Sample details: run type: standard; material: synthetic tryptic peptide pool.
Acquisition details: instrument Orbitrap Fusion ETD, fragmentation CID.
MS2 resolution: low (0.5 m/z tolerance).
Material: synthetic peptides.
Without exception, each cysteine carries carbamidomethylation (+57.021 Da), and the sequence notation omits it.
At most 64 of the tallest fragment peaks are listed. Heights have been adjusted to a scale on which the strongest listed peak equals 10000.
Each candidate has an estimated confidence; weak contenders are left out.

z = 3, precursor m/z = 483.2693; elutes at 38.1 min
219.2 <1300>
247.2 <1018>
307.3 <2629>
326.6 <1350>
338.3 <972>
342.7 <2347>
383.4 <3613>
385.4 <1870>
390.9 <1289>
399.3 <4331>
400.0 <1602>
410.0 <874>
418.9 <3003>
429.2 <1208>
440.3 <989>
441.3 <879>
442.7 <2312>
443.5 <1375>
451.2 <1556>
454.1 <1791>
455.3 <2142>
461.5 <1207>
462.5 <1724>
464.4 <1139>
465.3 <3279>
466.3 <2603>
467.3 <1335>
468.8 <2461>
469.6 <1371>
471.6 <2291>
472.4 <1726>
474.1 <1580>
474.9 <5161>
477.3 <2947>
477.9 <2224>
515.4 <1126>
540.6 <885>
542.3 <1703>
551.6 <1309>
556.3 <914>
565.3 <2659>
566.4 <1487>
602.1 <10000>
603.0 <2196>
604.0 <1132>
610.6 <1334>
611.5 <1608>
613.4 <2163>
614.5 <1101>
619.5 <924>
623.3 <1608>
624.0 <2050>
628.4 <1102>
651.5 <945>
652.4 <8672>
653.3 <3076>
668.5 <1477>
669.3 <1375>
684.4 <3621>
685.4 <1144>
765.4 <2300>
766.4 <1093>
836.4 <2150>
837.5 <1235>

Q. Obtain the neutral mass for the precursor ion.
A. First m/z − 1.00728, then × 3: 1446.786 Da.

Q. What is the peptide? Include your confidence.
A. KNGQLAAISDFVGK (0.90)

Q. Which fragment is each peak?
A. 652.4 y6, 383.4 y7^2, 653.3 y6 isotope, 418.9 y8^2, 565.3 y5, 765.4 y7, 836.4 y8, 837.5 y8 isotope, 766.4 y7 isotope, 651.5 b13^2 or y13-H2O^2

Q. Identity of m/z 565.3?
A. m/z 565.3, ion y5, the last 5 residues (DFVGK), charge 1+.

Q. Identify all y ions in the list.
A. y5, y6, y7 and y8.